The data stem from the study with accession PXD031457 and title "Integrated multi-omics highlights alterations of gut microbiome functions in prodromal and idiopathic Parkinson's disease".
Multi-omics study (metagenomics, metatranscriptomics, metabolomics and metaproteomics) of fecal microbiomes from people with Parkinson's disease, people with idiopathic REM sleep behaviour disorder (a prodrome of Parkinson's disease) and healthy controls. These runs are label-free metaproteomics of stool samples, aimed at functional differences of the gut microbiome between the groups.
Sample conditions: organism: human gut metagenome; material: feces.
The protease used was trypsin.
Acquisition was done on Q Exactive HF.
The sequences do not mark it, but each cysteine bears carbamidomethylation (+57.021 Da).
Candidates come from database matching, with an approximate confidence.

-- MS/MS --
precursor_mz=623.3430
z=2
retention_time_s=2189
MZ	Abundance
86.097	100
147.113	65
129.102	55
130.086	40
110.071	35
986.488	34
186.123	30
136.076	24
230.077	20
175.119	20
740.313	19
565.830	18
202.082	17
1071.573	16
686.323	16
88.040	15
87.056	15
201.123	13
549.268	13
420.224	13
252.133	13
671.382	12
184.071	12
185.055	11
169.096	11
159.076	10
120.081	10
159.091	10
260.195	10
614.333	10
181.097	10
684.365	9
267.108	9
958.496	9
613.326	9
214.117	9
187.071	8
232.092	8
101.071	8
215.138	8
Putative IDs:
* DREVIATGSGIK (confidence 90%)
Monoisotopic mass: 1244.6725 Da; Precursor mass error: -0.8 ppm; Bond coverage: 5 of 11; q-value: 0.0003; Residues the ladder does not order: R2-I5, T7-G10
Peak annotations:
m/z 147.11: y1
m/z 260.20: y2
m/z 565.83: y11^2
m/z 613.33: b5
m/z 684.37: b6
m/z 986.49: b10
m/z 129.10: y1-H2O
m/z 130.09: y1-NH3
m/z 88.04: a1
m/z 958.50: a10
m/z 614.33: precursor-H2O^2
m/z 159.08: int. TG
m/z 184.07: int. GSG-H2O
m/z 202.08: int. GSG
m/z 86.10: immonium L/I